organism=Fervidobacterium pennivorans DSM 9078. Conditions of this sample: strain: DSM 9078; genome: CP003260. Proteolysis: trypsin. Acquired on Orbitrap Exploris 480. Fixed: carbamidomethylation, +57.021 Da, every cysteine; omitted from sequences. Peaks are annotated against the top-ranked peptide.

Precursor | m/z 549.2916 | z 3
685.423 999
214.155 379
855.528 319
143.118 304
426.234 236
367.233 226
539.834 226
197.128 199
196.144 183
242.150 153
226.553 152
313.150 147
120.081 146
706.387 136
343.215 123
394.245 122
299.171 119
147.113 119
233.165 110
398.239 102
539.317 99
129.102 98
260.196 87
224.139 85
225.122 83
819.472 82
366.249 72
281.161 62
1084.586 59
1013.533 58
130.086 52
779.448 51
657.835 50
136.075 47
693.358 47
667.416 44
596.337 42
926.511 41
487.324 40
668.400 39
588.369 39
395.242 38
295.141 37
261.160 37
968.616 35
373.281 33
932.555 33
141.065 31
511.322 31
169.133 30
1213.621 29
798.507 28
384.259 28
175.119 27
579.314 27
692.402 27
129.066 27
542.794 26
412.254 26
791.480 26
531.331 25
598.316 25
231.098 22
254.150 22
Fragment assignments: 175.12 is y1 +R; 692.40 is y5; 779.45 is y6 +S; 926.51 is y7 +F; 1013.53 is y8 +S; 1084.59 is y9 +A; 542.79 is y9^2; 1213.62 is y10 +E; 657.84 is y11^2 +T; 693.36 is y12^2 +A; 261.16 is b2 +IF; 598.32 is y10-H2O^2; 233.17 is a2; 120.08 is immonium F
Best hit: IFATEASFSKEFLR (90%)
Modified residues: none
Calculated mass: 1644.8512 Da
Share of listed intensity explained: 11%
Bonds covered: 9 of 13
Neutral mass: 1644.853 Da
Apparently also in the isolation window: QLGIPTNILK, charge 2, m/z 548.84; its peaks: 147.11 is y1; 242.15 is b2; 260.20 is y2; 299.17 is b3; 373.28 is y3; 412.25 is b4; 487.32 is y4; 588.37 is y5; 685.42 is y6; 798.51 is y7; 855.53 is y8; 968.62 is y9